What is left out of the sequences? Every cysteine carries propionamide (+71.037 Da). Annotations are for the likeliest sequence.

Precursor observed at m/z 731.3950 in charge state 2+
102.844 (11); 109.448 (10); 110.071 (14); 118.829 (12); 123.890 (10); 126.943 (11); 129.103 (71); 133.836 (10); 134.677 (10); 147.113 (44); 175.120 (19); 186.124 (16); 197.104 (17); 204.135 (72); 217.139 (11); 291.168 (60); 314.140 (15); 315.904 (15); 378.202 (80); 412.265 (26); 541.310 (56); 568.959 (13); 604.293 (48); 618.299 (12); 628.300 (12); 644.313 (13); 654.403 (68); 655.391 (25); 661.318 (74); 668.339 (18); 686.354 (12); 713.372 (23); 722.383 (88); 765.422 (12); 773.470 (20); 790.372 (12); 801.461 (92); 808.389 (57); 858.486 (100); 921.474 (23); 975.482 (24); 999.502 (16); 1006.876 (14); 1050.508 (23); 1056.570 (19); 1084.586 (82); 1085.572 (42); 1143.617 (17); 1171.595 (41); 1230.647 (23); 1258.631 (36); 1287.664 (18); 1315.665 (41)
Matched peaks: 129.103 = y1-18, 147.113 = y1, 186.124 = y2-18, 197.104 = b2-17, 204.135 = y2, 291.168 = y3, 378.202 = y4, 412.265 = b4, 541.310 = b5, 604.293 = y6, 654.403 = b6, 661.318 = y7, 722.383 = precursor-18^2, 773.470 = a7, 790.372 = y8-18, 801.461 = b7, 808.389 = y8, 858.486 = b8, 921.474 = y9, 1050.508 = y10, 1084.586 = b10, 1143.617 = a11, 1171.595 = b11, 1230.647 = y12-18, 1258.631 = b12, 1315.665 = b13
Ranking:
#1 GRVVEIFGPESSGK - 99%
Molecular formula: C64H104N18O21; Calculated mass: 1460.7623 Da; Intensity explained: 76%; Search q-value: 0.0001; Observed mass: 1460.775 Da

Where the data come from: Source species: Desulfofundulus sp. TPOSR. Sample details: strain: TPOSR (DSM 110707); genome: GCF_011393055.1; material: cells; treatment: lactate (20 mM) as electron donor; time: mid-exponential phase. Protein cleavage by trypsin. Tandem mass spectra were obtained on Orbitrap Exploris 480 by means of HCD fragmentation.